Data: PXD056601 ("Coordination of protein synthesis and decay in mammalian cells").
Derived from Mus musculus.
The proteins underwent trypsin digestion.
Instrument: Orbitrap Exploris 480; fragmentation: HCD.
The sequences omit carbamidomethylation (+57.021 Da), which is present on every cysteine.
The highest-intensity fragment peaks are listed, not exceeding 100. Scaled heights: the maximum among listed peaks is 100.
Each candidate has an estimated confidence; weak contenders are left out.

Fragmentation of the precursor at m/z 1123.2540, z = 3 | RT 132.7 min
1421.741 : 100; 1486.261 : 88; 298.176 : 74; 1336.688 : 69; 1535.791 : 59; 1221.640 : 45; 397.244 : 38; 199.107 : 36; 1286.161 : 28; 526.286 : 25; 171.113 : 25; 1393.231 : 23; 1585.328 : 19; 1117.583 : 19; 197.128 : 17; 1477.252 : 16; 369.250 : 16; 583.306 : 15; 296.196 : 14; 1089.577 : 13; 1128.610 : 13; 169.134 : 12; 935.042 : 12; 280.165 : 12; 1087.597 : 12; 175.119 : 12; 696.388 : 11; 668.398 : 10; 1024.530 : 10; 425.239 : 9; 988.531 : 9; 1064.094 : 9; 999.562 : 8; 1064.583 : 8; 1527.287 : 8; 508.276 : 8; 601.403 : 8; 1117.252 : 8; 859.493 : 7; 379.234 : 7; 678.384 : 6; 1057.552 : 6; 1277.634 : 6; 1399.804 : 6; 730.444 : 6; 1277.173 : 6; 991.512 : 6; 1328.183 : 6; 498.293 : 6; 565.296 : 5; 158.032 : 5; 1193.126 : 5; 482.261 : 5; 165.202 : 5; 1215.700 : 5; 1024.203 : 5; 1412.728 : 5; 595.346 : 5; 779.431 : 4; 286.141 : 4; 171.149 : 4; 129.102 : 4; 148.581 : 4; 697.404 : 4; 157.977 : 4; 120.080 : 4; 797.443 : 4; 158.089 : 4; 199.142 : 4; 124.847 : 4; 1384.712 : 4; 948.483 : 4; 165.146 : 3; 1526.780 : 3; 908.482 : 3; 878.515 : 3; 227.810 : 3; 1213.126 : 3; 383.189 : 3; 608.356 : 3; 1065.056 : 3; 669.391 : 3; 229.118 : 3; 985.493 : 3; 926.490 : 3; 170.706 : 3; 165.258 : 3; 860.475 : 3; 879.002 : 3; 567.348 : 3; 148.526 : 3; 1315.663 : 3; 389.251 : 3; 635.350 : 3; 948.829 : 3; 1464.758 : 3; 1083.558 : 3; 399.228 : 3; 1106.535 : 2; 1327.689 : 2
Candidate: TPVVEGLTEGEEEELRAELAKVEEEIVTLR, confident, 99%
Formula: C145H243N37O54 | Error: -0.1 ppm | Matched intensity: 90% | Bond coverage: 24 of 29 | Protein's organism: Mus musculus | Precursor neutral mass: 3366.740 Da | Residues the ladder does not order: R16-E18, L19-A20, I26-V27, T28-L29
Peak assignments:
* 175.12 = y1
* 389.25 = y3
* 601.40 = y5
* 730.44 = y6
* 859.49 = y7
* 988.53 = y8
* 1087.60 = y9
* 1215.70 = y10
* 608.36 = y10++
* 1399.80 = y12
* 878.52 = y15++
* 935.04 = y16++
* 999.56 = y17++
* 1064.09 = y18++
* 1128.61 = y19++
* 1193.13 = y20++
* 1221.64 = y21++
* 1286.16 = y22++
* 1336.69 = y23++
* 1393.23 = y24++
* 1421.74 = y25++
* 1486.26 = y26++
* 1535.79 = y27++
* 1024.20 = y27+++
* 1585.33 = y28++
* 1089.58 = y29+++
* 199.11 = b2
* 298.18 = b3
* 397.24 = b4
* 526.29 = b5
* 583.31 = b6
* 696.39 = b7
* 797.44 = b8
* 926.49 = b9
* 635.35 = y11-NH3++
* 1213.13 = y21-NH3++
* 1277.17 = y22-H2O++
* 1277.63 = y22-NH3++
* 1327.69 = y23-H2O++
* 1328.18 = y23-NH3++
* 1384.71 = y24-NH3++
* 1412.73 = y25-H2O++
* 1477.25 = y26-H2O++
* 1526.78 = y27-H2O++
* 1527.29 = y27-NH3++
* 280.17 = b3-H2O
* 379.23 = b4-H2O
* 508.28 = b5-H2O
* 565.30 = b6-H2O
* 678.38 = b7-H2O
* 779.43 = b8-H2O
* 908.48 = b9-H2O
* 171.11 = a2
* 369.25 = a4
* 498.29 = a5
* 668.40 = a7
* 1117.25 = precursor-H2O+++
* 1117.58 = precursor-NH3+++
* 169.13 = internal PV-CO
* 197.13 = internal PV
* 229.12 = internal VE
* 286.14 = internal VEG
* 296.20 = internal PVV
* 425.24 = internal PVVE
* 482.26 = internal PVVEG
* 595.35 = internal PVVEGL
* 1024.53 = y27+++ isotope